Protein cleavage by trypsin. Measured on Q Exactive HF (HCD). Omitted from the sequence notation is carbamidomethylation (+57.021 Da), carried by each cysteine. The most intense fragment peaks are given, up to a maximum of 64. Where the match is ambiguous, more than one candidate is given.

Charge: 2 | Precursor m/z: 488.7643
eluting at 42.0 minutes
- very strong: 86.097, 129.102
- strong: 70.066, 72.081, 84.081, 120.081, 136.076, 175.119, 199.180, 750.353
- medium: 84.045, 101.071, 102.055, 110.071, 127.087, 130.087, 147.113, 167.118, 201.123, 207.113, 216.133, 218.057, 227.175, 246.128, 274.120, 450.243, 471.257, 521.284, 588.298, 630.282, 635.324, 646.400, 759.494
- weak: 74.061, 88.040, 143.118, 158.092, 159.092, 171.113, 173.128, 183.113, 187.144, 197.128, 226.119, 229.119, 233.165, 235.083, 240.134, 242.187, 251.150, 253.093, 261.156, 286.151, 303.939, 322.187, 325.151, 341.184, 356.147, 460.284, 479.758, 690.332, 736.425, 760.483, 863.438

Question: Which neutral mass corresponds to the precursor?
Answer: The calculation (m/z − 1.00728) × 2 returns 975.514 Da.

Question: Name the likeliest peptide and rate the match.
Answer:
  LLDNAFQR - 99%

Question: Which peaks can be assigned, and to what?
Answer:
175.119 y1 +R
450.243 y3 +FQ
521.284 y4 +A
635.324 y5 +N
750.353 y6 +D
863.438 y7 +L
227.175 b2 +LL
158.092 y1-NH3
286.151 y2-NH3
199.180 a2
479.758 precursor-H2O(2+)
201.123 LD-CO internal
229.119 LD internal
84.045 imm(Q-NH3)
86.097 imm(L/I)
88.040 imm(D)
101.071 imm(Q)
120.081 imm(F)

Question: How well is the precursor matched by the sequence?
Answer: Referenced to the computed m/z of 488.7642, the error is +0.3 ppm.